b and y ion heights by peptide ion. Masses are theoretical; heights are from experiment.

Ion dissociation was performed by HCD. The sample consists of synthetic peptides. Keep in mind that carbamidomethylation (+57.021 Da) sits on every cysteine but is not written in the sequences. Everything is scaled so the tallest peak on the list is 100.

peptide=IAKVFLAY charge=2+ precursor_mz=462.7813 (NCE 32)
1) 182.081   100 y1+
2) 185.128   12 b2+
3) 253.118   27 y2+
4) 313.223   4 b3+
5) 412.292   9 b4+
6) 513.271   1 y4+
7) 559.360   33 b5+
8) 672.444   15 b6+
9) 740.434   9 y6+
10) 743.481   11 b7+
11) 811.471   12 y7+

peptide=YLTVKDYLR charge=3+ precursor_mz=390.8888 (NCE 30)
1) 175.119   22 y1+
2) 277.155   8 b2+
3) 288.203   9 y2+
4) 347.698   34 y5++
5) 378.202   1 b3+
6) 397.232   17 y6++
7) 447.756   36 y7++
8) 451.266   39 y3+
9) 504.298   21 y8++
10) 566.293   68 y4+
11) 694.388   100 y5+
12) 720.393   1 b6+
13) 793.457   22 y6+
14) 894.504   5 y7+

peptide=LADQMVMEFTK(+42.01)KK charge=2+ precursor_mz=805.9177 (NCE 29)
1) 147.113   11 y1+
2) 185.128   23 b2+
3) 275.208   13 y2+
4) 300.155   19 b3+
5) 428.214   26 b4+
6) 445.313   15 y3+
7) 526.794   2 y8++
8) 546.361   20 y4+
9) 559.254   20 b5+
10) 592.314   3 y9++
11) 656.344   13 y10++
12) 658.323   12 b6+
13) 693.429   25 y5+
14) 713.857   29 y11++
15) 749.376   20 y12++
16) 822.472   34 y6+
17) 953.512   100 y7+
18) 1052.581   81 y8+
19) 1183.621   39 y9+
20) 1311.680   6 y10+
21) 1426.707   11 y11+

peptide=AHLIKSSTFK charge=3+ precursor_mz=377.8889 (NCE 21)
1) 147.113   13 y1+
2) 209.103   69 b2+
3) 282.187   5 b5++
4) 285.150   11 y5++
5) 294.181   7 y2+
6) 322.187   56 b3+
7) 325.703   10 b6++
8) 349.198   13 y6++
9) 369.219   2 b7++
10) 395.229   13 y3+
11) 405.740   17 y7++
12) 419.743   2 b8++
13) 435.271   30 b4+
14) 462.282   100 y8++
15) 482.261   24 y4+
16) 493.277   5 b9++
17) 530.811   27 y9++
18) 563.366   8 b5+
19) 569.293   56 y5+
20) 697.388   25 y6+
21) 810.472   5 y7+